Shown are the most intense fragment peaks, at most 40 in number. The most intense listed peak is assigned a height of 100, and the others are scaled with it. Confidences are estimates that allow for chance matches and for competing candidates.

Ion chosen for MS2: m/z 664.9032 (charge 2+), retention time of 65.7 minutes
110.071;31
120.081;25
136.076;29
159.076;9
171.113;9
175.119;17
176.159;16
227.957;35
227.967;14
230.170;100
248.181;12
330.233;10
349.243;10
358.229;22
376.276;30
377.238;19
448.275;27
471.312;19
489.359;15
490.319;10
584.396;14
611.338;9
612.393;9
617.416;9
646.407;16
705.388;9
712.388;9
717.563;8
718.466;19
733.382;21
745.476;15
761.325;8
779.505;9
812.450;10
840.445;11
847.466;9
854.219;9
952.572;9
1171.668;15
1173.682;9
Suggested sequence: (+229.16)-FAYTQLK(+229.16) [99%]
Chemical formula: C58[13C]8H103N11[15N]2O15
Calculated monoisotopic mass: 1327.7906 Da
Mass error: +1.0 ppm
Share of listed intensity explained: 48%
Protein's organism: Drosophila melanogaster
Neutral mass: 1327.792 Da
What each peak is:
110.071;31 unknown
120.081;25 immonium F
136.076;29 immonium Y
159.076;9 unknown
171.113;9 unknown
175.119;17 unknown
176.159;16 unknown
227.957;35 unknown
227.967;14 unknown
230.170;100 cleaved tag
248.181;12 unknown
330.233;10 unknown
349.243;10 a1
358.229;22 unknown
376.276;30 y1
377.238;19 b1
448.275;27 b2
471.312;19 unknown
489.359;15 y2
490.319;10 unknown
584.396;14 unknown
611.338;9 b3
612.393;9 unknown
617.416;9 y3
646.407;16 unknown
705.388;9 unknown
712.388;9 b4
717.563;8 unknown
718.466;19 y4
733.382;21 unknown
745.476;15 unknown
761.325;8 unknown
779.505;9 unknown
812.450;10 a5
840.445;11 b5
847.466;9 unknown
854.219;9 unknown
952.572;9 y6
1171.668;15 unknown
1173.682;9 unknown

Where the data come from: The sample analysed here came from Drosophila melanogaster. Sample conditions: material: embryos; time: 18-24 h after egg laying; extract: anti-HA immunoprecipitation; mixed conditions: BRWD3-HA IP and Oregon-R control IP, 3 replicates each. The enzyme used for digestion was trypsin. Setup: Orbitrap Fusion, HCD.